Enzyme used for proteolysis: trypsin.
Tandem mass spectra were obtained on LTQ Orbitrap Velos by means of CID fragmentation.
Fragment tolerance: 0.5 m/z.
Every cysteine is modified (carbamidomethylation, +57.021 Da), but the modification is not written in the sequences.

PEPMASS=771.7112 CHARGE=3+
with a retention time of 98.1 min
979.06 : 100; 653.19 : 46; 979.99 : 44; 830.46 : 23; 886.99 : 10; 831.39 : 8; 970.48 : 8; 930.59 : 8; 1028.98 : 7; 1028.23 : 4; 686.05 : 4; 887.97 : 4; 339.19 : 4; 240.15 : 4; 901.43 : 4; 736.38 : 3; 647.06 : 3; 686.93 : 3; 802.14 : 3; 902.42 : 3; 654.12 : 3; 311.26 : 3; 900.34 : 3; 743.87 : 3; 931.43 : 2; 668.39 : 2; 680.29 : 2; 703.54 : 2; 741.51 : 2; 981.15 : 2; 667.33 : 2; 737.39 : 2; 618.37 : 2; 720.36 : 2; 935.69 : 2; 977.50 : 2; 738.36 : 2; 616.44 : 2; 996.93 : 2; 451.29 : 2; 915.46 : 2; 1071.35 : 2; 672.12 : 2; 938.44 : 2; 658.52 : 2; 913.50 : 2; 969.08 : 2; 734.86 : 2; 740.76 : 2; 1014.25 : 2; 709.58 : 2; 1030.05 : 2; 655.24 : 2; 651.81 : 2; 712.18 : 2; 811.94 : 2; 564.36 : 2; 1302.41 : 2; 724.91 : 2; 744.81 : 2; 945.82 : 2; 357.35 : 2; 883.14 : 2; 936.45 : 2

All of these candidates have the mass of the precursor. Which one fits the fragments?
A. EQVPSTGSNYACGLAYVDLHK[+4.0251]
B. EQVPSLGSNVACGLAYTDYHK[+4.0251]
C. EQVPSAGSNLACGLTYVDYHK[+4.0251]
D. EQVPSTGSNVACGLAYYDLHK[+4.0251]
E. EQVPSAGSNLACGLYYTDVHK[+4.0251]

B fits best.

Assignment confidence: very strong, 99%
Assignments:
667.33: y5
901.43: y7 +AY
802.14: y14++
886.99: y16++ +LG
930.59: y17++ +S
979.06: y18++ +P
653.19: y18+++
240.15: b2-H2O
339.19: b3-H2O
830.46: y6 or y15++